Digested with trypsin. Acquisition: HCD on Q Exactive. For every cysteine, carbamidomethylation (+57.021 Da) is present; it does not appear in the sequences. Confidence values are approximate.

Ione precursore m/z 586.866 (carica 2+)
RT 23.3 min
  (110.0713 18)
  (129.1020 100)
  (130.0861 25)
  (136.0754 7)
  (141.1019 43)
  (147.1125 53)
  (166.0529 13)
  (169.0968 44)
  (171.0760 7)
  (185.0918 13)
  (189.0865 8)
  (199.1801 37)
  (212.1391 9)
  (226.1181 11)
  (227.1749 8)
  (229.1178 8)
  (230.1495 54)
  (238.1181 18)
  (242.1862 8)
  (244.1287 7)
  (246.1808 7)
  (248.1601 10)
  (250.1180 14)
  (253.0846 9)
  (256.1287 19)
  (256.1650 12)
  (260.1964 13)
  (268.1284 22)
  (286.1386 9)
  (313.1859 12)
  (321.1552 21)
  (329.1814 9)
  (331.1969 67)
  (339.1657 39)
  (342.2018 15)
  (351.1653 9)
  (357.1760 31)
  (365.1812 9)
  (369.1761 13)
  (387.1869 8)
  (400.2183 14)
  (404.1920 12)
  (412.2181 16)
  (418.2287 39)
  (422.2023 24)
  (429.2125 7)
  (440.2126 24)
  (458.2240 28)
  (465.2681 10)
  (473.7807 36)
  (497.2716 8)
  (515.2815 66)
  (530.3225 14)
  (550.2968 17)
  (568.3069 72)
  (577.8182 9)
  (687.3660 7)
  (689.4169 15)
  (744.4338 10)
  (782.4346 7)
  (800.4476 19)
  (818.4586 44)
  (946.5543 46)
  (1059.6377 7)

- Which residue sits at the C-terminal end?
  Lysine (K).

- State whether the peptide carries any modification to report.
  No reportable modification.

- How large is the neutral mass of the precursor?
  Neutral mass = 2 × (m/z − 1.00728) = 1171.717 Da.

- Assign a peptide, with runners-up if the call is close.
  LLKENTTLLK [0.99]

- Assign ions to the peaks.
  129.10 -> y1-H2O | 147.11 -> y1 | 946.55 -> y8 | 818.46 -> y7 | 199.18 -> a2 | 473.78 -> y8++ | 130.09 -> y1-NH3 | 800.45 -> b7 | 689.42 -> y6 | 530.32 -> y9++ | 260.20 -> y2 | 465.27 -> y8-NH3++ | 227.17 -> b2 | 242.19 -> y2-H2O | 1059.64 -> y9 | 782.43 -> b7-H2O

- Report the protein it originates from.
  Leiomodin-1 (LMOD1, P29536), residues 440 to 449.